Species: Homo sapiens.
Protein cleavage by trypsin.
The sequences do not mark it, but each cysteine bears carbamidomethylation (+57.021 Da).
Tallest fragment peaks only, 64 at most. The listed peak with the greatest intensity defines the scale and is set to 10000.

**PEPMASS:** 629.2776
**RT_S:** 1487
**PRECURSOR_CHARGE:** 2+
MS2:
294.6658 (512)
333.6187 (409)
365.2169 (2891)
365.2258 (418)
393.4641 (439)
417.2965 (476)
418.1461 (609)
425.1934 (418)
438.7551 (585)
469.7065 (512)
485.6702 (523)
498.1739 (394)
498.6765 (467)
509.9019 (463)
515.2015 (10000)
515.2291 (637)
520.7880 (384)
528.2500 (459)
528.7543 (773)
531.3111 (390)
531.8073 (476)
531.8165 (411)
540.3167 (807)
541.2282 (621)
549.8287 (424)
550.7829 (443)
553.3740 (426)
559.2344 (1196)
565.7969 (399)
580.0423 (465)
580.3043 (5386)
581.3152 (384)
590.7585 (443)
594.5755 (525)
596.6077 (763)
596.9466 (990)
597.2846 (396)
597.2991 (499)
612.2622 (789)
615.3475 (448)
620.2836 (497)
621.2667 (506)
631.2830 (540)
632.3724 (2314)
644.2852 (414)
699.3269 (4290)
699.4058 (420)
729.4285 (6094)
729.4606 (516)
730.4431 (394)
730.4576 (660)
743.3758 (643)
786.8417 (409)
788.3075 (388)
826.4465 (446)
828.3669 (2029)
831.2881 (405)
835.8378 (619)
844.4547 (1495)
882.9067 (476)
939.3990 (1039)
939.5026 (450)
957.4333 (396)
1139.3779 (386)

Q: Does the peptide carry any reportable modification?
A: Yes. Modification entry: phosphorylation on Y9.

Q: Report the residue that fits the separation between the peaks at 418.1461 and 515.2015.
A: A gap of 97.0554 fits proline (P), residue mass 97.0528.

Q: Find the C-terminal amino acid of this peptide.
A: R (arginine).

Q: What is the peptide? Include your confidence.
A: SDVQEAIPY(+79.97)R (0.99)

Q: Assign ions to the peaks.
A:
ion	m/z
y3	515.20
y5	699.33
y6	828.37
b5	559.23
y7-NH3	939.40
b6-H2O	612.26
b5-H2O	541.23
y2	418.15
y7-H2O++	469.71
p-H2O++	620.28
y8++	528.25
y3-NH3	498.17

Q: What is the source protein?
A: NEDD4-binding protein 2 (N4BP2, Q86UW6), residues 1060 to 1069.